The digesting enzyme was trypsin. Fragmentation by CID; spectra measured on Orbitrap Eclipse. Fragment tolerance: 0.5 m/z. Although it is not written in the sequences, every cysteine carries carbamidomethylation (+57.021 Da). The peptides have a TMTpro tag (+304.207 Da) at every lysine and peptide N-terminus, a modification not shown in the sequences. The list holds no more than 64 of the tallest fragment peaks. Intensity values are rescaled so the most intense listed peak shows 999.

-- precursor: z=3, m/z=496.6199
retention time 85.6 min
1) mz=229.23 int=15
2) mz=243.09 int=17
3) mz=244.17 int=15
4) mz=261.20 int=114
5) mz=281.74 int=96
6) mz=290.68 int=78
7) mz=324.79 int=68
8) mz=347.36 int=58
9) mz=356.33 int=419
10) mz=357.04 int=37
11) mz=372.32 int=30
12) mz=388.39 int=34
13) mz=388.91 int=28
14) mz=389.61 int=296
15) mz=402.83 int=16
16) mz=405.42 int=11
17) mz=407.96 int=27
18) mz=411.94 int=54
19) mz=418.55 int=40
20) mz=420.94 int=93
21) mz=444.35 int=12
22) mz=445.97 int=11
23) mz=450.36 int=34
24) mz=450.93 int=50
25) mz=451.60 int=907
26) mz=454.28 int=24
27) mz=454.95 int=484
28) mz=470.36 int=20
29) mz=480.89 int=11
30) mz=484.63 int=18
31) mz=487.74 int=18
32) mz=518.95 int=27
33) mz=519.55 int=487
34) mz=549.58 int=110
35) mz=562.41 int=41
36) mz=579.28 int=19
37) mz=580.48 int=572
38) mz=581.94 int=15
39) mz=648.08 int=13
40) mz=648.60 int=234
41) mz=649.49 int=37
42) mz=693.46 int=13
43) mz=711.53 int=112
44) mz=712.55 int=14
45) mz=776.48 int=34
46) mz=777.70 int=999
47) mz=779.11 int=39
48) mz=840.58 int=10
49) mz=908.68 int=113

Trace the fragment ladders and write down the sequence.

The neutral mass is 1486.838 Da for the 3+ precursor at m/z 496.6199.

y series, read from the C-terminus, beginning at water plus a proton (19.018):
y1 451.60: +432.58 = K(+304.21)
y2 580.48: +128.88 = E
y3 711.53: +131.05 = M
Difference between MH+ and the last y ion: 776.32 = an open gap

For the b series, read from the N-terminus and start from a proton (1.007):
b1 418.55: +417.54 = L/I with the terminal +304.21
b2 549.58: +131.03 = M
b3 648.60: +99.02 = V
b4 777.70: +129.10 = E
b5 908.68: +130.98 = M
Last b ion to MH+ minus water: 561.15 = perhaps E + K(+304.21) (order unknown)

This spectrum was matched to LMVEMEK, which has a computed mass of 1486.838 Da. The masses do not tell L from I, so that choice is not read from the ladders.

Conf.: high, 99%
Ions assigned: y3(2+) (356.33), b4(2+) (389.61), y4-H2O(2+) (411.94), b1 (418.55), y4(2+) (420.94), y1 (451.60), b5(2+) (454.95), y5(2+) (470.36), b6(2+) (519.55), b2 (549.58), y2 (580.48), b3 (648.60), b3 isotope (649.49), y3 (711.53), y3 isotope (712.55), b4 (777.70), b5 (908.68)